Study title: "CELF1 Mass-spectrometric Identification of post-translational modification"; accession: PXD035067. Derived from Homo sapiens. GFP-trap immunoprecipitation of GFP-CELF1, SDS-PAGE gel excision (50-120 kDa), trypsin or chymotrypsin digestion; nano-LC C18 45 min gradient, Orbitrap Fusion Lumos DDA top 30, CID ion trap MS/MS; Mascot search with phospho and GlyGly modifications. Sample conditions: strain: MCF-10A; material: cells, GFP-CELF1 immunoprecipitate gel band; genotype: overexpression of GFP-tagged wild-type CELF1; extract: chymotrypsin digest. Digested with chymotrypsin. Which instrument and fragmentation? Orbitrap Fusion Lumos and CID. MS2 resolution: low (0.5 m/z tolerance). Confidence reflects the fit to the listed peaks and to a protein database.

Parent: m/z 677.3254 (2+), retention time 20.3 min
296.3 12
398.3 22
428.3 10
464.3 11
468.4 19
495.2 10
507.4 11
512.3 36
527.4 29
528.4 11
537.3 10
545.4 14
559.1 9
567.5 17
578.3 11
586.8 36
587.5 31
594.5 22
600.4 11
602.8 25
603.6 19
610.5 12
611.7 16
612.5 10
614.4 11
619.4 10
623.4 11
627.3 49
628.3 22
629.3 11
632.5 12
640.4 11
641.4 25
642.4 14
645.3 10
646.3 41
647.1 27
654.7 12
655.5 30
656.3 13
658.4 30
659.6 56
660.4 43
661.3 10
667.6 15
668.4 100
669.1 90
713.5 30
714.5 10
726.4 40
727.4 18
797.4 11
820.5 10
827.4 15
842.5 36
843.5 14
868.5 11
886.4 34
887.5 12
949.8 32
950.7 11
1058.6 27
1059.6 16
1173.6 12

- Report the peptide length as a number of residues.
  12 residues long.

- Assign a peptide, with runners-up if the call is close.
  #1 KLGEVSVESENY (prob. 0.99)

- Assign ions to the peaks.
  296.3	y2
512.3	y4
641.4	y5
827.4	y7
428.3	b4
527.4	b5
614.4	b6
713.5	b7
842.5	b8
1058.6	b10
495.2	y4-NH3
668.4	precursor-H2O++
528.4	b5 iso1
642.4	y5 iso1
714.5	b7 iso1
843.5	b8 iso1
1059.6	b10 iso1

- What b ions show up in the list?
  b4, b5, b6, b7, b8 and b10.

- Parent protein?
  Nuclear autoantigenic sperm protein (NASP, P49321), residues 547 to 558.